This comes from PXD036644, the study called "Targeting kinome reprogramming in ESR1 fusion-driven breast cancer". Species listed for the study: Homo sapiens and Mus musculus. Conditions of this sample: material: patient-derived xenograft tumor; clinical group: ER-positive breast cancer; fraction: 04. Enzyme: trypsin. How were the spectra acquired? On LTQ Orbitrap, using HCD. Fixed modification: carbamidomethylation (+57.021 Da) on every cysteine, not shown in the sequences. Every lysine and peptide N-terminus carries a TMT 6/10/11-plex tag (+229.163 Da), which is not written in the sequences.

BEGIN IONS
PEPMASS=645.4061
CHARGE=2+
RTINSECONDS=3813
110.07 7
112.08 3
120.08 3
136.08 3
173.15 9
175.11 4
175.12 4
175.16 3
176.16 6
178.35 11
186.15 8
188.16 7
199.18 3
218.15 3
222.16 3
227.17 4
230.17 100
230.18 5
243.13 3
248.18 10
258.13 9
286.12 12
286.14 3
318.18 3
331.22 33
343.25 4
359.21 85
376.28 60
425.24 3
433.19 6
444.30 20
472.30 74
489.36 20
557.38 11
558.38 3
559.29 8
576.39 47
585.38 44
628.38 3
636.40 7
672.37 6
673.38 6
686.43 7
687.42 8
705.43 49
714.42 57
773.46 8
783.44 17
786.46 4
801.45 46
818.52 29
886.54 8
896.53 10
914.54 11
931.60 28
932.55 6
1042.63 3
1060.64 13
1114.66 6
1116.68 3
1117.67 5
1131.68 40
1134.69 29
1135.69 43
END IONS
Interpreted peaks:
y1 +K	376.28
y2 +L	489.36
y3 +S	576.39
y4 +E	705.43
y5 +L	818.52
y6 +I	931.60
b1 +E	359.21
b2 +I	472.30
b3 +L	585.38
b4 +E	714.42
b5 +S	801.45
b6 +L	914.54
y3-H2O	558.38
y4-H2O	687.42
b5-H2O	783.44
b6-H2O	896.53
a1	331.22
a2	444.30
a3	557.38
a4	686.43
a5	773.46
a6	886.54
precursor-H2O^2	636.40
int IL-CO	199.18
int IL	227.17
int LE	243.13
intact tag	230.17
Proposed peptide: EILESLK
P(correct): 45%
Alternative assignments: ELIESIK [45%]
The sequence fits with Ile and with Leu.
Measured neutral mass: 1288.798 Da